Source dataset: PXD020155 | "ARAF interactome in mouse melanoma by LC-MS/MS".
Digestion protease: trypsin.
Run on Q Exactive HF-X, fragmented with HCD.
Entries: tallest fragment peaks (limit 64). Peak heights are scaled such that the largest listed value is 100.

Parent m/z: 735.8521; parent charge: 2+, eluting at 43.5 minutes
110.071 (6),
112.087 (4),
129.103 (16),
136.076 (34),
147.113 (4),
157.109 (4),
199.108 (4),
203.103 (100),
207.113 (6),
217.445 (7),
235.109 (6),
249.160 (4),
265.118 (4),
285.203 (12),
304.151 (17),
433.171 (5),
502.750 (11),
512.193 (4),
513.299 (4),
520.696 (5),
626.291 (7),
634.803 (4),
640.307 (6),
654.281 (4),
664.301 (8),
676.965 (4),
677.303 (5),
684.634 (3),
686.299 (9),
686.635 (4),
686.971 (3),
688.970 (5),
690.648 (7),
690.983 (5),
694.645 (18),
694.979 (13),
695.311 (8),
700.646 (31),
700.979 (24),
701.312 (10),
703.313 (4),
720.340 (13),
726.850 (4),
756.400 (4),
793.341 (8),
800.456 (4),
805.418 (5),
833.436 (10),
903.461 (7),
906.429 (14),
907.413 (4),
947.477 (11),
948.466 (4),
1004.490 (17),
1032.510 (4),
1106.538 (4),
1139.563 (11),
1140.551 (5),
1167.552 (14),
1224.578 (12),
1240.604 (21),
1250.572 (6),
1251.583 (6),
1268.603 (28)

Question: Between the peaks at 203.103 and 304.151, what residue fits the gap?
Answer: Between the peaks lies a gap of 101.048, matching threonine (T), for which the residue mass is 101.048.

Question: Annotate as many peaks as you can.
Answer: 203.103: y_2 +PS | 304.151: y_3 +T | 720.340: b_6 | 947.477: b_8 +LN | 1004.490: b_9 +G | 502.750: b_9²⁺ | 1167.552: b_10 +Y | 1268.603: b_11 +T | 634.803: b_11²⁺ | 703.313: b_6-NH3 | 1251.583: b_11-NH3 | 626.291: b_11-NH3²⁺ | 1139.563: a_10 | 1240.604: a_11 | 726.850: parent-H2O²⁺ | 199.108: internal TP | 265.118: internal YT | 112.087: Imm-R-NH3 | 136.076: Imm-Y

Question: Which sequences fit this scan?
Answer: RQTNGYLNGYTPS [99%]

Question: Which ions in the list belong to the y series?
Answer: y2 and y3.

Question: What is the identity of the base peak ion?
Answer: m/z 203.103 is due to y_2, that is, the last 2 residues (PS), charge 1+.

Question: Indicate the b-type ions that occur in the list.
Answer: b6, b8, b9, b10 and b11.

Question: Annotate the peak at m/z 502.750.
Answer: Ion: b_9²⁺. m/z: 502.750. Corresponds to the first 9 residues (RQTNGYLNG), charge 2+.